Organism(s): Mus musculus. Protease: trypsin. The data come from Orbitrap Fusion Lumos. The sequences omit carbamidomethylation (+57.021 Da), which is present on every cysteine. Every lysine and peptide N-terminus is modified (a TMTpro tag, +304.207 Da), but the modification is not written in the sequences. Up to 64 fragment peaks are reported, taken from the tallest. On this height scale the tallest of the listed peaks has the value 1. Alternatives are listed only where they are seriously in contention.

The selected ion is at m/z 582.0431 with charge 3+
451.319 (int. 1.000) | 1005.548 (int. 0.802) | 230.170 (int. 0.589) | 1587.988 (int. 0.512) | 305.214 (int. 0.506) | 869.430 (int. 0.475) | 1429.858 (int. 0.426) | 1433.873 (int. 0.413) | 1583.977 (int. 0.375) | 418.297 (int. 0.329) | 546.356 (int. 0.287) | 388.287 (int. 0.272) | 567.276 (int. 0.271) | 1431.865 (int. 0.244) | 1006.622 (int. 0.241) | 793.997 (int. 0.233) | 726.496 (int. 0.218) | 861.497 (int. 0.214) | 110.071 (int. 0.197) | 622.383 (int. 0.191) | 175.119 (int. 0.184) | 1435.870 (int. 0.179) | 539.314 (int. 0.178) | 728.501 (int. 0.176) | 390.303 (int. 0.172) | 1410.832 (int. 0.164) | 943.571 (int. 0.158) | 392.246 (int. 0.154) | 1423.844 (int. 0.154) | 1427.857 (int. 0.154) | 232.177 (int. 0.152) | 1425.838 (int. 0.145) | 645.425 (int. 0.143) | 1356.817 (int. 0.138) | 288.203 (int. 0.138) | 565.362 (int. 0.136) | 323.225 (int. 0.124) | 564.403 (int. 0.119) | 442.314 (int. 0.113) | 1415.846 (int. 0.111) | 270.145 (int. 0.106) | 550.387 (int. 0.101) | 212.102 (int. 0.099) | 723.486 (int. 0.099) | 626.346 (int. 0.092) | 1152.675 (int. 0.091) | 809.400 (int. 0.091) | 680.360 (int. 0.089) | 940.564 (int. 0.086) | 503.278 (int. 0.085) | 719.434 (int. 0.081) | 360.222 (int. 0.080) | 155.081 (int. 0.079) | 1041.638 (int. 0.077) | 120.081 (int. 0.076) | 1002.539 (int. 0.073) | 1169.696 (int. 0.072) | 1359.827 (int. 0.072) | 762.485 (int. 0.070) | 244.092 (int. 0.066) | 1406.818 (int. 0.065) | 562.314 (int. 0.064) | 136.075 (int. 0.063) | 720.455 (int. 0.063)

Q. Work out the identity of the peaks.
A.
m/z 305.214: tag ion
m/z 390.303: a1
m/z 418.297: b1
m/z 442.314: y2 2+
m/z 451.319: y1
m/z 546.356: b2
m/z 645.425: b3
m/z 861.497: b5

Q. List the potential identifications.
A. LQVTDKK
Assignment confidence: 0.95

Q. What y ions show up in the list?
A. y1 and y2.